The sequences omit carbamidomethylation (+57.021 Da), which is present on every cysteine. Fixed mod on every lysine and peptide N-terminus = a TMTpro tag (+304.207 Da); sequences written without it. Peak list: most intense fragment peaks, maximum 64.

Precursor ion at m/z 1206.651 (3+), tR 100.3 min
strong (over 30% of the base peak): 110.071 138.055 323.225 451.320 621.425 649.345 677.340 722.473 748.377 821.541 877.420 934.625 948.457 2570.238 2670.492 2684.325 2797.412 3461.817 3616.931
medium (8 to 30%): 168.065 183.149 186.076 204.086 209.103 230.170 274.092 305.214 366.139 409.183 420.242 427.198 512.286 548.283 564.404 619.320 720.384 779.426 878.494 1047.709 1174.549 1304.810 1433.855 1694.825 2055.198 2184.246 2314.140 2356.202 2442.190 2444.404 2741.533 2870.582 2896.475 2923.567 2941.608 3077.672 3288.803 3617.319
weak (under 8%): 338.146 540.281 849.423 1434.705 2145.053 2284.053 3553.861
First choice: Q[-17.0265]FAPIHAEAPEFIEMSVEQEILVTGIK, outside chance, 30% or something unlisted, favoured, 70%
Fragment assignments:
mz,ion
110.071,imm(H)
305.214,intact tag
338.146,internal HAE
409.183,internal HAEA
451.320,y1
548.283,internal PIHAE
564.404,y2
619.320,internal PIHAEA
621.425,y3
722.473,y4
821.541,y5
934.625,y6
1047.709,y7
1304.810,y9
1433.855,y10
2314.140,b18
2442.190,b19
2684.325,b21
2797.412,b22
2896.475,b23

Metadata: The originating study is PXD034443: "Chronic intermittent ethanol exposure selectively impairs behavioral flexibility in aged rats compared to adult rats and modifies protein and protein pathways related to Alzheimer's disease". Source species: Rattus norvegicus. Conditions of this sample: material: hippocampus; time: young adult (8 weeks old at start); tmt mix: ethanol gavage and water gavage rats; fraction: 24. Proteolytic enzyme: trypsin. Instrument: Q Exactive HF.